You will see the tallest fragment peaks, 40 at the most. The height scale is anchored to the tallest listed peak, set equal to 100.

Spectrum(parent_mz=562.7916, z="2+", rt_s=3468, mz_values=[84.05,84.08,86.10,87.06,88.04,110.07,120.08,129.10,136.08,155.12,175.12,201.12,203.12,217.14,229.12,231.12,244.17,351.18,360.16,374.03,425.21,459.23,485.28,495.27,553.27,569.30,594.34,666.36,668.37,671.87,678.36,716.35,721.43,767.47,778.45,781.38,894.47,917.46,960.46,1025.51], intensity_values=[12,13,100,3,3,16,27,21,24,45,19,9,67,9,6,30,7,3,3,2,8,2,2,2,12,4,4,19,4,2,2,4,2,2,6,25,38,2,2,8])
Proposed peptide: VMLDLQSYR, confident, 99%
Mods: none
Formula: C49H81N13O15S
Calculated mass: 1123.5696 Da
Explained intensity: 68%
Cleavages seen: 7 of 8
Organism: Mus musculus
Matched peaks: 86.10 = imm L/I; 203.12 = a2; 894.47 = y7; 231.12 = b2; 781.38 = y6; 136.08 = imm Y; 666.36 = y5; 175.12 = y1; 553.27 = y4; 84.05 = imm Q-NH3; 201.12 = LD-CO internal; 425.21 = y3; 1025.51 = y8; 229.12 = LD internal; 360.16 = MLD internal; 88.04 = imm D; 459.23 = b4

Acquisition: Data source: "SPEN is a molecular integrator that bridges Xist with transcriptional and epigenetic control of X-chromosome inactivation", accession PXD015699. The sample was prepared from Mus musculus. The digestion used trypsin. Spectra were acquired by HCD fragmentation; the instrument was Q Exactive HF-X.